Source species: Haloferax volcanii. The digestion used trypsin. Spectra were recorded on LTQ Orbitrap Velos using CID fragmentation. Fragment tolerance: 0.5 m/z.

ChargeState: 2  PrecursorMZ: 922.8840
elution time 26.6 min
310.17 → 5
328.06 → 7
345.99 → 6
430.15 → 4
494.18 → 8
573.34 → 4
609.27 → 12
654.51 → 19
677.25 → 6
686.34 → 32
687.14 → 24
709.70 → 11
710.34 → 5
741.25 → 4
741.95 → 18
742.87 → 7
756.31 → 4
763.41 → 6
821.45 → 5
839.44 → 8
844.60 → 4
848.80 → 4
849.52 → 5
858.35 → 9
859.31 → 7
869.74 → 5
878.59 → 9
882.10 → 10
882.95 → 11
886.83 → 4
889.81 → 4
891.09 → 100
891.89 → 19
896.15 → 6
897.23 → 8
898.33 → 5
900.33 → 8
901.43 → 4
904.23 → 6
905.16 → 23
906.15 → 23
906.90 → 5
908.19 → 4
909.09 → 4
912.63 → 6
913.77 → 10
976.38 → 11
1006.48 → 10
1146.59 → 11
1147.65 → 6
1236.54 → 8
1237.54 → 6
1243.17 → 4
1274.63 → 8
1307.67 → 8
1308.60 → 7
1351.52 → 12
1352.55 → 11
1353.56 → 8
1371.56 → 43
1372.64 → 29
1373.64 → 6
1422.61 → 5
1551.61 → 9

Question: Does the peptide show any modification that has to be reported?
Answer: Yes, record acetylation on the N-terminus and oxidation on M16.

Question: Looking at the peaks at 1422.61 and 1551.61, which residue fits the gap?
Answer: The gap comes to 129.00. The residue that fits is glutamate (E), residue mass 129.04.

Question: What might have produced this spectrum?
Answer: [Acetyl]-SSEQPGAGLHDDDAEM[Oxidation]K
Confidence in the match: 0.99

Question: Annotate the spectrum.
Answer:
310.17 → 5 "?"
328.06 → 7 "b3-H2O"
345.99 → 6 "?"
430.15 → 4 "?"
494.18 → 8 "y4"
573.34 → 4 "?"
609.27 → 12 "y5"
654.51 → 19 "?"
677.25 → 6 "?"
686.34 → 32 "y13^2+"
687.14 → 24 "?"
709.70 → 11 "?"
710.34 → 5 "?"
741.25 → 4 "?"
741.95 → 18 "?"
742.87 → 7 "?"
756.31 → 4 "b8"
763.41 → 6 "?"
821.45 → 5 "y7-H2O"
839.44 → 8 "y7"
844.60 → 4 "?"
848.80 → 4 "?"
849.52 → 5 "?"
858.35 → 9 "y16^2+"
859.31 → 7 "?"
869.74 → 5 "?"
878.59 → 9 "?"
882.10 → 10 "?"
882.95 → 11 "?"
886.83 → 4 "?"
889.81 → 4 "?"
891.09 → 100 "?"
891.89 → 19 "?"
896.15 → 6 "?"
897.23 → 8 "?"
898.33 → 5 "?"
900.33 → 8 "?"
901.43 → 4 "?"
904.23 → 6 "?"
905.16 → 23 "?"
906.15 → 23 "?"
906.90 → 5 "?"
908.19 → 4 "?"
909.09 → 4 "?"
912.63 → 6 "?"
913.77 → 10 "precursor-H2O^2+"
976.38 → 11 "y8"
1006.48 → 10 "b10"
1146.59 → 11 "y10"
1147.65 → 6 "y10 isotope"
1236.54 → 8 "b12"
1237.54 → 6 "b12 isotope"
1243.17 → 4 "?"
1274.63 → 8 "y12"
1307.67 → 8 "?"
1308.60 → 7 "?"
1351.52 → 12 "b13"
1352.55 → 11 "b13 isotope"
1353.56 → 8 "?"
1371.56 → 43 "y13"
1372.64 → 29 "y13 isotope"
1373.64 → 6 "?"
1422.61 → 5 "b14"
1551.61 → 9 "b15"

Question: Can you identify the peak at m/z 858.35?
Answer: m/z 858.35 is due to y16^2+, that is, the last 16 residues (SEQPGAGLHDDDAEMK), charge 2+.

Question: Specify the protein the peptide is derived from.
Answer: Carbohydrate ABC transporter permease (JK351_04620, A0A8T5CJH2), residues 2 to 18.

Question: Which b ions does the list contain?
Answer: b8, b10, b12, b13, b14 and b15.